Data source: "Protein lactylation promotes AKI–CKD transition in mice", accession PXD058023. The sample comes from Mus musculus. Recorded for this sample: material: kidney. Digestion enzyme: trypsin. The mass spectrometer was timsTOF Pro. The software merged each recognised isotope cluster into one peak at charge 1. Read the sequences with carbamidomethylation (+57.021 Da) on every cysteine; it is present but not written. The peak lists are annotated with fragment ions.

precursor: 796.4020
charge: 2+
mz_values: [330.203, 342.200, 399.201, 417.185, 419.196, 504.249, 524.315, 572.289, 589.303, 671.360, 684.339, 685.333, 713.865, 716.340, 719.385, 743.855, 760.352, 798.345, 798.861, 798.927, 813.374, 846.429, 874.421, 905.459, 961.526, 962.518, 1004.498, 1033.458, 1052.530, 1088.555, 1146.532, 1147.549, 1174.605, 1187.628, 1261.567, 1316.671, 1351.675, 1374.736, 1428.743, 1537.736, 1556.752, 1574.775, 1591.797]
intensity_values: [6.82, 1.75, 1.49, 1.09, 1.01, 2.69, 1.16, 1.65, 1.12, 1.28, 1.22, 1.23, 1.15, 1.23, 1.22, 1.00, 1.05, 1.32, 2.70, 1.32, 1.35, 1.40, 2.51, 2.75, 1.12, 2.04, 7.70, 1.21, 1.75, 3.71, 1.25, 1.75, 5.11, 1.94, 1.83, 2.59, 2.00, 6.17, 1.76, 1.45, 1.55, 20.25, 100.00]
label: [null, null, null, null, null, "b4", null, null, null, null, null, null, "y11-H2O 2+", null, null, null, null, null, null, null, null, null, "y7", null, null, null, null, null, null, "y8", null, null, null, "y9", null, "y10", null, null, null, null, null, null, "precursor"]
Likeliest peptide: FQEVK[hydroxyisobutyryl]DVQDELR
Conf.: low
Precursor neutral mass: 1590.789 Da